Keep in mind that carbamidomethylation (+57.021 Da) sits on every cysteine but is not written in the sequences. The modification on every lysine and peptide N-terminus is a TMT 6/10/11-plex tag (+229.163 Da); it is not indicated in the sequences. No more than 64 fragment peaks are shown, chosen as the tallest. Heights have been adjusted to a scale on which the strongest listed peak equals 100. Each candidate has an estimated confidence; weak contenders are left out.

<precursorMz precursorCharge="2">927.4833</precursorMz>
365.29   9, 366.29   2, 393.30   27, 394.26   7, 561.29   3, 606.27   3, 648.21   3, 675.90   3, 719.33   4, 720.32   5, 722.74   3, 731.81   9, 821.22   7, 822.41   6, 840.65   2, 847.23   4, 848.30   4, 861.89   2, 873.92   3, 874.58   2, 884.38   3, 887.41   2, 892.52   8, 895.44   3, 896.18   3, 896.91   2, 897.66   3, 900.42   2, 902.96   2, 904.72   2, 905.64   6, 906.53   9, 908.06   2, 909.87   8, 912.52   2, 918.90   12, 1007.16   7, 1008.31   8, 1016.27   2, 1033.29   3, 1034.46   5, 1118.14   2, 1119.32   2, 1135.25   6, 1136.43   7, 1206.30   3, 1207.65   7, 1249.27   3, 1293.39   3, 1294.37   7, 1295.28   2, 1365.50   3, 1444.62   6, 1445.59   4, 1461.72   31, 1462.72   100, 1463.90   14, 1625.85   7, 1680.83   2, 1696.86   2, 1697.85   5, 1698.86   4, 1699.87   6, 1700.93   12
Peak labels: 365.29 = a1; 393.30 = b1; 394.26 = b1+i; 561.29 = b3; 606.27 = y6; 648.21 = b4; 719.33 = b5; 720.32 = y7; 731.81 = y15^2; 821.22 = y8; 847.23 = b6; 906.53 = a7; 1016.27 = b8-NH3; 1033.29 = b8; 1293.39 = y13; 1444.62 = y15-NH3; 1445.59 = y15-NH3+i; 1461.72 = y15
Interpretation: YPASAQSVTNTSSVGR (near certain)
Elemental formula: C75[13C]4H129N22[15N]O28; Monoisotopic mass: 1852.9482 Da; Mass error: +2.1 ppm; Matched intensity: 32%; Backbone bonds with an ion: 8 of 15; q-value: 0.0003; Protein: Isoform 2 of Actin filament-associated protein 1 (AFAP1, Q8N556-2); Position in protein: 571-586; Neutral mass: 1852.952 Da

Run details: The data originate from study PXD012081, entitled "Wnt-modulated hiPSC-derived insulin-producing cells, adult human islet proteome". Sample origin: Homo sapiens. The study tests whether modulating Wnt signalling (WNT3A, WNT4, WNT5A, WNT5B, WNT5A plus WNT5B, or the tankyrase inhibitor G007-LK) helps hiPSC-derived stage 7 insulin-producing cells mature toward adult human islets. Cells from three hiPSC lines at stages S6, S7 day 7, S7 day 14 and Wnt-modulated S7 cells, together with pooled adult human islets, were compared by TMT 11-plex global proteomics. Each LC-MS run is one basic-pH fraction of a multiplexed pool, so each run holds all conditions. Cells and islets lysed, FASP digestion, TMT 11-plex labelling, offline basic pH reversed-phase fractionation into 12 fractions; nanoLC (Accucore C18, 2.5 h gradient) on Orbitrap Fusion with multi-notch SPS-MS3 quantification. Sample details: run type: fraction series; material: hiPSC-derived pancreatic endocrine cells and adult pancreatic islets (mixed in TMT pool); extract: basic pH reversed-phase peptide fraction. Digest: trypsin. Mass spectrometer: Orbitrap Fusion. Fragmentation method: CID. The fragment scans are low resolution (about ±0.5 m/z).